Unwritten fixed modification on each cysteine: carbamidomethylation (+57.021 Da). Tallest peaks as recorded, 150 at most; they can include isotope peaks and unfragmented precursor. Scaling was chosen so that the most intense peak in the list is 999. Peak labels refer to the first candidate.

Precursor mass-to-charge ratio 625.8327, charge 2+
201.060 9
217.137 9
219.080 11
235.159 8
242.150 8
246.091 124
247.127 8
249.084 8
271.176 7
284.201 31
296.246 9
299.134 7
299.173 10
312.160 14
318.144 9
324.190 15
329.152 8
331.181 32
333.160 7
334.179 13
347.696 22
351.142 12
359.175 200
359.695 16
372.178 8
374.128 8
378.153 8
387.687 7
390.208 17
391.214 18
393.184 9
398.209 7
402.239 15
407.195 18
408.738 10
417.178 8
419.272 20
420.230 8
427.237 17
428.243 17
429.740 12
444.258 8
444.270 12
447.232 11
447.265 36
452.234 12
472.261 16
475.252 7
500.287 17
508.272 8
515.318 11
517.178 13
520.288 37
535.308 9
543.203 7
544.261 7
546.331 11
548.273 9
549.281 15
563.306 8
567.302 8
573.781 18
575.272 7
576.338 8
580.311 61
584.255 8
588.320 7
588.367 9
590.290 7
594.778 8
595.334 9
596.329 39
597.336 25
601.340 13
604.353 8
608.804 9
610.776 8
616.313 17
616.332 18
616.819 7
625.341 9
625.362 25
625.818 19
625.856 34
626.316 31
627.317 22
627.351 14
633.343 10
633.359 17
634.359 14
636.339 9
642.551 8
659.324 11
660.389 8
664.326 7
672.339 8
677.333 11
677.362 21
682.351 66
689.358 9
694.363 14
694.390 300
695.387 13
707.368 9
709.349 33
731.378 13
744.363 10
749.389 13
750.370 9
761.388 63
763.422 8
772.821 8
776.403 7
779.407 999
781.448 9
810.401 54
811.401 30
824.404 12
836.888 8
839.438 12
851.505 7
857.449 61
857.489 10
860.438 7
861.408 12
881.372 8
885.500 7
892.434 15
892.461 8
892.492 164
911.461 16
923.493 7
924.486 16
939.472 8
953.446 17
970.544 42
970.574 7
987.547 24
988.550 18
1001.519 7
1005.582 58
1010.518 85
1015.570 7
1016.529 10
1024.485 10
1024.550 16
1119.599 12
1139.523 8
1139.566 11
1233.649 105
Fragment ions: [(682.35, "y6"), (779.41, "y7"), (390.21, "y7++"), (892.49, "y8"), (1005.58, "y9"), (1119.60, "y10"), (246.09, "b2"), (359.18, "b3"), (472.26, "b4"), (761.39, "y7-H2O"), (1001.52, "b9-H2O"), (331.18, "a3"), (334.18, "int YIG"), (548.27, "int PSSYI")]
Proposed sequence: MNIIPSSYIGR (confidence 0.99)
Molecular formula: C55H91N15O16S; Calculated mass: 1249.6489 Da; Share of listed intensity explained: 43%; Bonds covered: 5 of 10; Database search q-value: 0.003; Precursor neutral mass: 1249.651 Da; Residues whose order the peaks leave open: S6-R11

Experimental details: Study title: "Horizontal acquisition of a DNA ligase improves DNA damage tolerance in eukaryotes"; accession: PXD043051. Origin (species): Adineta vaga. The sample: material: whole animal soluble protein extract. Digestion of the proteins employed trypsin. Instrument: timsTOF Pro.